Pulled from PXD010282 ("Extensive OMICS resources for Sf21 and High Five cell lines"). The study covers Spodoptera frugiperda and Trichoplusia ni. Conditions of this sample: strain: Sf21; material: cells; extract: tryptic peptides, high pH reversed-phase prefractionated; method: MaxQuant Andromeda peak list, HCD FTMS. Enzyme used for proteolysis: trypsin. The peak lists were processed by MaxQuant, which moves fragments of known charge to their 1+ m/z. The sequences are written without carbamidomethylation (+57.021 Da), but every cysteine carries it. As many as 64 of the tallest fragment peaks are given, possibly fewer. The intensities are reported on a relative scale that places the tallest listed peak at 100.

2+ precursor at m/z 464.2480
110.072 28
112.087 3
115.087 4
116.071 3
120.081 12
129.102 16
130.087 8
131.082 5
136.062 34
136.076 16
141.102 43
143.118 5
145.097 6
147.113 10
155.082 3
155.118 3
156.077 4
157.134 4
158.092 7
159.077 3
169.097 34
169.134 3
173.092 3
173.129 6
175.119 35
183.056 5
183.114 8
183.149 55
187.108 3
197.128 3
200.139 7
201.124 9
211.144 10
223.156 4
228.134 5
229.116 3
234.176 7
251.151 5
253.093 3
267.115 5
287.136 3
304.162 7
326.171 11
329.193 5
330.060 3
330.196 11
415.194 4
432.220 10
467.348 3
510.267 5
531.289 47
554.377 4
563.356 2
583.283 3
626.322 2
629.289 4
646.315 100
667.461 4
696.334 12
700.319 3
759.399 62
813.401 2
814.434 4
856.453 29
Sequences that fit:
* APIDVQER: 99%
PTMs: none | Elemental formula: C39H66N12O14 | Monoisotopic mass: 926.4821 Da | Mass error: -0.8 ppm | Bond coverage: 7 of 7 | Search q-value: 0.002 | Measured neutral mass: 926.481 Da | Residues the ladder does not order: none
Fragment assignments: y1 = 175.119, y2 = 304.162, y3 = 432.220, y4 = 531.289, y5 = 646.315, y6 = 759.399, y7 = 856.453, b2 = 169.097, y1-NH3 = 158.092, y2-NH3 = 287.136, y3-NH3 = 415.194, y5-NH3 = 629.289, a2 = 141.102, internal PI-CO = 183.149, internal VQ-CO = 200.139, internal PI = 211.144, internal VQ = 228.134, internal PID = 326.171, immonium R-NH3 = 112.087